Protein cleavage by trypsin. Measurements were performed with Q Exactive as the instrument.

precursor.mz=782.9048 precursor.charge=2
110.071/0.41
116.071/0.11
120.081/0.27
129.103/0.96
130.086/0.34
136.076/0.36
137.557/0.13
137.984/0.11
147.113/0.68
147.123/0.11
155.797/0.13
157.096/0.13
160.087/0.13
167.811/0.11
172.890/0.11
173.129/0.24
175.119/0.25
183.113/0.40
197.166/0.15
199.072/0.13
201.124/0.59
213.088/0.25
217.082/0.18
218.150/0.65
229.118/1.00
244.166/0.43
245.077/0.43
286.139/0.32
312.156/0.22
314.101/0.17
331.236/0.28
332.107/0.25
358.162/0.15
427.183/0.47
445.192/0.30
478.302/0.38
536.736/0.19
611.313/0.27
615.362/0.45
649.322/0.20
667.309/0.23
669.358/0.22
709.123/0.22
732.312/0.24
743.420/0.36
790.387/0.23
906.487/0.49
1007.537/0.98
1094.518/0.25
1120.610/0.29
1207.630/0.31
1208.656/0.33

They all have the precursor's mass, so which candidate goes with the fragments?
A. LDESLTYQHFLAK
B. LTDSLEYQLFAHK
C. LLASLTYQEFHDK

A, peptide LDESLTYQHFLAK. The number of matched b and y ions is 12 for A, 4 for B and 1 for C.

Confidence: confident
Fragment annotation:
y(1)	147.113
y(2)	218.150
y(3)	331.236
y(4)	478.302
y(5)	615.362
y(6)	743.420
y(7)	906.487
y(8)	1007.537
y(9)	1120.610
b(2)	229.118
b(3)	358.162
b(4)	445.192
y(1)-H2O	129.103
y(1)-NH3	130.086
b(4)-H2O	427.183
a(2)	201.124
internal ES-H2O	199.072
internal ES	217.082
internal DE	245.077
internal DES-H2O	314.101
internal DES	332.107
immonium H	110.071
immonium F	120.081
immonium Y	136.076